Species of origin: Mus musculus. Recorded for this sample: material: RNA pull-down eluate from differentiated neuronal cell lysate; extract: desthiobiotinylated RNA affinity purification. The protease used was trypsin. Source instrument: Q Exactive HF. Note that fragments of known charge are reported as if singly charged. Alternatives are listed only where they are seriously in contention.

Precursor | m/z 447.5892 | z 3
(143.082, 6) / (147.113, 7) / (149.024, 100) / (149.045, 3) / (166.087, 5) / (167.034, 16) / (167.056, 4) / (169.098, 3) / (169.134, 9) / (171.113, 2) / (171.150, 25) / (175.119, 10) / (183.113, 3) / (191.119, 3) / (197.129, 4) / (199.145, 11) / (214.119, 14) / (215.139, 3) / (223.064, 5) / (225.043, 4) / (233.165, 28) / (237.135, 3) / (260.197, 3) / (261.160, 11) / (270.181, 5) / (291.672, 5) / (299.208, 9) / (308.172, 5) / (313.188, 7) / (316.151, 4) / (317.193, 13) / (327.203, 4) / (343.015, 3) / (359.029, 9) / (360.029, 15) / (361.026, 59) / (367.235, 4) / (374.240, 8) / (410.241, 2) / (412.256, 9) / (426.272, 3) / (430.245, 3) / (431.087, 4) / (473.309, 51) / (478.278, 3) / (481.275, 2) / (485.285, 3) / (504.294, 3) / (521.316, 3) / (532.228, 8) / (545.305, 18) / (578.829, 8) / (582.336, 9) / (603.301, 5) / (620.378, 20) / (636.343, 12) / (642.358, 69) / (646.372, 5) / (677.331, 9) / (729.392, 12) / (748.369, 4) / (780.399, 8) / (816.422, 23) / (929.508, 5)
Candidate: VVAAALSSPVEAAR
Confidence: 99%
Mods: none; Calculated mass: 1339.7460 Da; Mass error: -0.1 ppm; Cleavages seen: 9 of 13; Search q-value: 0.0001; Precursor neutral mass: 1339.746 Da; Stretches of unproven order: V10-E11
Fragment ions: 171.150: a2, 175.119: y1, 199.145: b2, 214.119: internal-AAA, 270.181: b3, 313.188: internal-VAAA, 317.193: y3, 327.203: internal-AAAL, 412.256: b5, 545.305: y5, 642.358: y6, 729.392: y7, 816.422: y8, 929.508: y9